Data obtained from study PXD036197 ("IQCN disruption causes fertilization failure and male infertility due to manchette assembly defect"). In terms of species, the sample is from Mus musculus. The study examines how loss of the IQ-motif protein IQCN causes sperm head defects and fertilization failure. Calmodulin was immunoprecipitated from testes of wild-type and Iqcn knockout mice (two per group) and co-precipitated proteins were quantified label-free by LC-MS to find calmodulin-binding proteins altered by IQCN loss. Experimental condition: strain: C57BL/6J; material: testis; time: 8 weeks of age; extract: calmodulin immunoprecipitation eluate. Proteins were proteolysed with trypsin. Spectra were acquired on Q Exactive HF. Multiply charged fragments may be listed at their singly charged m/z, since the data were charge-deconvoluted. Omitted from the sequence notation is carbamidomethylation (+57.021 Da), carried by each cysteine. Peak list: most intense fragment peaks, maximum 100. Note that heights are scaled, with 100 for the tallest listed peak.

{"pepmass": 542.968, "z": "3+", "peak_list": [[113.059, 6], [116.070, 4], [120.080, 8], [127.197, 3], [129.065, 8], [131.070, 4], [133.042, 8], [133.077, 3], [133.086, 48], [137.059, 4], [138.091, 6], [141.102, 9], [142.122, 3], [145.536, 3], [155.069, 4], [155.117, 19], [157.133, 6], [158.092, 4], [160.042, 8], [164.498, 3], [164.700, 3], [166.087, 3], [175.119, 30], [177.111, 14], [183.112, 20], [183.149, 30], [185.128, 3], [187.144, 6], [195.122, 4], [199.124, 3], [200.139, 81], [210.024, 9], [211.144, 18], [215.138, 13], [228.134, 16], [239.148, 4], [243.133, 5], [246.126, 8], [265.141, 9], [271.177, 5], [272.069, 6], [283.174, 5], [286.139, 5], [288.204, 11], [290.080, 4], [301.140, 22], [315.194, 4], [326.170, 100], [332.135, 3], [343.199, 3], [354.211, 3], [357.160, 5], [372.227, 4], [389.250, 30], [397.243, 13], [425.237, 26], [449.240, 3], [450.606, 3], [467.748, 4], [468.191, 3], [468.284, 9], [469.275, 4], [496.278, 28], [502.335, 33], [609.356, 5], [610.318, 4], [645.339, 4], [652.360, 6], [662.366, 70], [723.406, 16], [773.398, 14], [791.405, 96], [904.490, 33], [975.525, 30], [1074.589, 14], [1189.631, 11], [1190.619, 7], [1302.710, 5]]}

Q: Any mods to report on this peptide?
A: No, nothing to report.

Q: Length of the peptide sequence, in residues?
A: A total of 14 residues.

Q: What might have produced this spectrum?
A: NLPLDVAIECLTLR 99%

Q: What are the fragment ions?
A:
y(1) +R	175.12
y(2) +L	288.20
y(3) +T	389.25
y(4) +L	502.34
y(5) +C	662.37
y(6) +E	791.41
y(7) +I	904.49
y(8) +A	975.53
y(9) +V	1074.59
y(10) +D	1189.63
y(11) +L	1302.71
b(2) +NL	228.13
b(6)	652.36
b(7) +A	723.41
y(1)-NH3	158.09
y(2)-NH3	271.18
y(3)-NH3	372.23
y(5)-NH3	645.34
y(6)-H2O	773.40
a(2)	200.14
internal AI-CO	157.13
internal LP-CO	183.15
internal AI	185.13
internal LT-CO	187.14
internal LP	211.14
internal LT	215.14
internal IE	243.13
internal EC-H2O	272.07
internal DVA	286.14
internal EC	290.08
internal PLD	326.17
internal PLDV	425.24
internal PLDVA	496.28
internal PLDVAI	609.36
immonium C(cam)	133.04

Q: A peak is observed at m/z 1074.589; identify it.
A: It is y(9) at m/z 1074.589: the last 9 residues (VAIECLTLR), charge 1+.

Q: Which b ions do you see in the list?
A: b2, b6 and b7.